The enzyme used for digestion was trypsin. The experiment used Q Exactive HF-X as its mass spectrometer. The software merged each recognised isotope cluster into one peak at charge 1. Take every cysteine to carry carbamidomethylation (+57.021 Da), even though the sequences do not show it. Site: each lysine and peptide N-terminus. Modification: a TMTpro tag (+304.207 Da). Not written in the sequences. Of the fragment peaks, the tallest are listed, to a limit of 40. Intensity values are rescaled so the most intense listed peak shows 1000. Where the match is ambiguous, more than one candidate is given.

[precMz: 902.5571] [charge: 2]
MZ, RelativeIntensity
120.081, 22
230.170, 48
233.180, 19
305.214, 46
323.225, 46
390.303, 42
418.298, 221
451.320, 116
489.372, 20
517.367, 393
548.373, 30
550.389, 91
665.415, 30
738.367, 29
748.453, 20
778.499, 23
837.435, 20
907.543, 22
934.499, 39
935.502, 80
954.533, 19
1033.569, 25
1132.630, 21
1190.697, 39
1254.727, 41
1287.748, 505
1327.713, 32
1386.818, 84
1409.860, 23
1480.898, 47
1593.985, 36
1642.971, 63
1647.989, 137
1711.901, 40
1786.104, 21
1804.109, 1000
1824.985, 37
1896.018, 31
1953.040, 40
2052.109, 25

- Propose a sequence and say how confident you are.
  IVPPSVELDVK
Confidence: 99%

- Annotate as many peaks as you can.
  305.214,tag ion
390.303,a1
418.298,b1
451.320,y1
489.372,a2
517.367,b2
550.389,y2
665.415,y3
778.499,y4
907.543,y5
1190.697,y8
1254.727,b9
1287.748,y9
1386.818,y10
1804.109,precursor

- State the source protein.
  Titin (TTN, A0A9F5I8Y1), residues 16800 to 16810.

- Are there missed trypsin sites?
  Zero.

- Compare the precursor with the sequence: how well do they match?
  Error in ppm: -0.4 (calculated m/z 902.5574).